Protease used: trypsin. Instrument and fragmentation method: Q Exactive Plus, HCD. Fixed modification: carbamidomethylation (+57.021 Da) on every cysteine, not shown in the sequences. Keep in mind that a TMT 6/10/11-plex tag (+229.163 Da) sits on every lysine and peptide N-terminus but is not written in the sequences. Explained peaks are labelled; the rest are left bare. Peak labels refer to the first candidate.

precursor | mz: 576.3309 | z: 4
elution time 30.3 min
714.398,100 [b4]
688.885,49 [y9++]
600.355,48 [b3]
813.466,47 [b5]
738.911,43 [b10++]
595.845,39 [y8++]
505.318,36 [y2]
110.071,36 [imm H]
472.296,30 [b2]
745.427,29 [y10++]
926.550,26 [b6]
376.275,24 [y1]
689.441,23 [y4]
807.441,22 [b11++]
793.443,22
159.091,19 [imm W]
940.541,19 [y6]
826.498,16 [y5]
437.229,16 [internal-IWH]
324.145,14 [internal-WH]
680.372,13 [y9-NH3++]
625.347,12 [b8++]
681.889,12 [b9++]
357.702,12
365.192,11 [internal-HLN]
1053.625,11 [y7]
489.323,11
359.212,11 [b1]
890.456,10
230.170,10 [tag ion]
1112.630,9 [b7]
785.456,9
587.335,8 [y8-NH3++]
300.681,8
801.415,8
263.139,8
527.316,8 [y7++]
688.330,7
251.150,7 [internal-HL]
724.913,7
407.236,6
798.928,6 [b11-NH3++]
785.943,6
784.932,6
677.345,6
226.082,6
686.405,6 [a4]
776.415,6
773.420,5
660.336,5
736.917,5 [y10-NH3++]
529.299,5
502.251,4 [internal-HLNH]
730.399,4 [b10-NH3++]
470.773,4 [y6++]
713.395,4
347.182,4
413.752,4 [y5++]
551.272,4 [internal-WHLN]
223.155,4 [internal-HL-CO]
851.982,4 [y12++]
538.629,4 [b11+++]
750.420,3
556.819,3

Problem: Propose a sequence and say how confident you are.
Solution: ELQNVIWHLNHIAEK [firm]

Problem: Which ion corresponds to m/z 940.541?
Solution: The ion y6 accounts for m/z 940.541: the last 6 residues (NHIAEK), charge 1+.

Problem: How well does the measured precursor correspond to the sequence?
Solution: The computed m/z is 576.3323; the error is therefore -2.4 ppm.

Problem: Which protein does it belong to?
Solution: Peptide hydrolase (CTHT_0050060, G0SBF2, Chaetomium thermophilum), residues 35 to 49.